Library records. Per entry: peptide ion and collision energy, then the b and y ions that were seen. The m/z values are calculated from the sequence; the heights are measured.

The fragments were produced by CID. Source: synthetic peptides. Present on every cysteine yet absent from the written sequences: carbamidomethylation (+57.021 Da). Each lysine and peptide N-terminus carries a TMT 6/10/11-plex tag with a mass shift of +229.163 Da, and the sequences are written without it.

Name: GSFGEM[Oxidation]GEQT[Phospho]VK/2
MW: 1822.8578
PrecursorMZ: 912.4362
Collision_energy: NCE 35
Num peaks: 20
374.224 10 b2+
376.276 310 y1+
475.344 330 y2+
521.292 30 b3+
559.262 20 y7++
578.314 20 b4+
656.358 20 y3+
707.356 120 b5+
725.828 20 y10++
784.417 30 y4+
854.392 999 b6+
970.481 40 y6+
1040.456 80 b8+
1117.516 50 y7+
1168.514 60 b9+
1303.580 30 y9+
1349.528 10 b10+
1448.597 10 b11+
1450.649 10 y10+
1537.681 10 y11+

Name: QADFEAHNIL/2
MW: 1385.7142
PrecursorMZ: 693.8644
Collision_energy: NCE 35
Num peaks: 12
496.288 20 y4+
514.754 80 b7++
515.254 80 y9++
544.293 70 b3+
567.325 30 y5+
571.775 420 b8++
628.317 999 b9++
820.404 60 b5+
843.436 30 y7+
891.441 70 b6+
1028.500 30 b7+
1029.500 20 y9+

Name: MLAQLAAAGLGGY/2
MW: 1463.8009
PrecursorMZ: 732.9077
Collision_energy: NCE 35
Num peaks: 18
296.124 95 y3+
409.208 143 y4+
466.230 714 y5+
474.295 48 b2+
537.267 951 y6+
545.332 95 b3+
608.304 666 y7+
673.390 95 b4+
679.341 333 y8+
786.474 143 b5+
792.425 143 y9+
857.512 619 b6+
920.484 143 y10+
928.549 761 b7+
991.521 95 y11+
999.586 999 b8+
1056.607 381 b9+
1169.691 95 b10+

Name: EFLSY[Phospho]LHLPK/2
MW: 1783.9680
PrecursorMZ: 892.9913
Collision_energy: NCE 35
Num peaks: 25
359.213 90 b1+
376.276 400 y1+
473.328 999 y2+
506.281 110 b2+
540.296 20 y6++
583.812 10 y7++
586.413 280 y3+
600.289 40 b7++
619.365 170 b3+
640.354 30 y8++
656.831 20 b8++
705.357 60 b9++
706.397 70 b4+
713.888 30 y9++
723.471 140 y4+
836.556 240 y5+
949.427 80 b5+
1062.511 180 b6+
1079.585 50 y6+
1166.617 90 y7+
1199.570 410 b7+
1279.701 50 y8+
1312.654 669 b8+
1409.707 70 b9+
1426.770 80 y9+

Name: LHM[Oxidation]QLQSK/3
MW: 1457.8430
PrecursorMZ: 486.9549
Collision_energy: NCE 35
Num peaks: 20
240.660 28 b2++
296.187 14 y3++
314.178 139 b3++
343.254 42 b1+
352.729 28 y4++
376.276 194 y1+
378.207 999 b4++
416.758 28 y5++
434.749 736 b5++
463.308 624 y2+
480.313 250 b2+
490.276 14 y6++
498.779 264 b6++
542.295 83 b7++
591.366 749 y3+
627.349 111 b3+
704.450 208 y4+
755.407 42 b4+
832.509 14 y5+
868.491 42 b5+

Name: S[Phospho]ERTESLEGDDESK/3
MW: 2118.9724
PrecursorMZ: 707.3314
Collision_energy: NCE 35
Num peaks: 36
341.660 130 b3++
376.276 529 y1+
392.184 30 b4++
397.169 70 b1+
411.706 130 y5++
456.705 190 b5++
463.308 490 y2+
500.221 70 b6++
504.738 40 y7++
526.211 50 b2+
556.763 100 b7++
561.280 20 y8++
592.350 999 y3+
604.796 290 y9++
621.284 769 b8++
649.795 519 b9++
669.317 509 y10++
682.312 230 b3+
719.841 20 y11++
764.822 460 b11++
783.360 20 b4+
797.892 170 y12++
822.404 170 y5+
829.343 280 b12++
862.413 260 y13++
872.859 80 b13++
879.426 609 y6+
912.403 30 b5+
999.435 10 b6+
1008.468 240 y7+
1112.519 30 b7+
1121.552 50 y8+
1208.584 80 y9+
1241.561 40 b8+
1337.627 30 y10+
1438.675 30 y11+

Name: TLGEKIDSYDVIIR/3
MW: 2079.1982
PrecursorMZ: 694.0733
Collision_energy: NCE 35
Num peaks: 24
288.203 10 y2+
331.218 50 b1+
401.287 20 y3+
444.302 40 b2+
494.316 130 b5++
500.355 629 y4+
501.323 200 b3+
550.858 90 b6++
608.371 819 b7++
615.382 30 y5+
630.366 100 b4+
651.887 40 b8++
725.927 90 y10++
733.419 50 b9++
778.446 20 y6+
790.448 999 y11++
818.959 160 y12++
840.466 500 b11++
865.478 480 y7+
875.501 160 y13++
897.008 390 b12++
953.551 240 b13++
980.505 70 y8+
1093.589 30 y9+

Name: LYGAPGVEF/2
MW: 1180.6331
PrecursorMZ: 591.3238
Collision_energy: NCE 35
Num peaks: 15
295.129 128 y2+
343.254 29 b1+
394.197 43 y3+
451.219 71 y4+
506.318 784 b2+
548.271 685 y5+
563.339 185 b3+
619.309 727 y6+
634.376 999 b4+
676.330 14 y7+
731.429 57 b5+
788.450 114 b6+
839.393 14 y8+
887.519 442 b7+
1016.561 71 b8+

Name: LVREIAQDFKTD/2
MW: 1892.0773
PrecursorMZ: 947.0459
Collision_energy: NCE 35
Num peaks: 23
343.254 40 b1+
442.323 50 b2+
527.274 130 y7++
577.840 40 b8++
592.350 50 y3+
598.424 40 b3+
648.338 20 y9++
726.388 30 y10++
727.466 60 b4+
739.419 759 y4+
775.922 20 y11++
830.003 420 b10++
840.550 70 b5+
854.446 80 y5+
880.527 240 b11++
911.588 70 b6+
982.504 30 y6+
1039.646 90 b7+
1053.541 90 y7+
1154.673 999 b8+
1166.625 60 y8+
1295.668 50 y9+
1301.741 50 b9+

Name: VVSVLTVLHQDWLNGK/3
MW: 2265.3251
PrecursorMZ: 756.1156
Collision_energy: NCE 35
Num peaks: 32
329.239 45 b1+
330.716 60 y4++
376.276 716 y1+
428.307 45 b2+
433.297 507 y2+
481.269 15 y6++
515.339 15 b3+
547.340 373 y3+
589.379 268 b9++
614.407 492 b4+
653.408 358 b10++
660.424 313 y4+
670.370 224 y9++
710.922 999 b11++
719.904 194 y10++
727.492 253 b5+
770.428 30 y11++
803.961 164 b12++
826.970 45 y12++
828.539 164 b6+
846.503 343 y5+
860.503 298 b13++
876.504 30 y13++
917.525 89 b14++
920.020 60 y14++
927.608 149 b7+
946.036 134 b15++
961.530 477 y6+
969.554 75 y15++
1040.692 283 b8+
1089.589 194 y7+
1226.648 89 y8+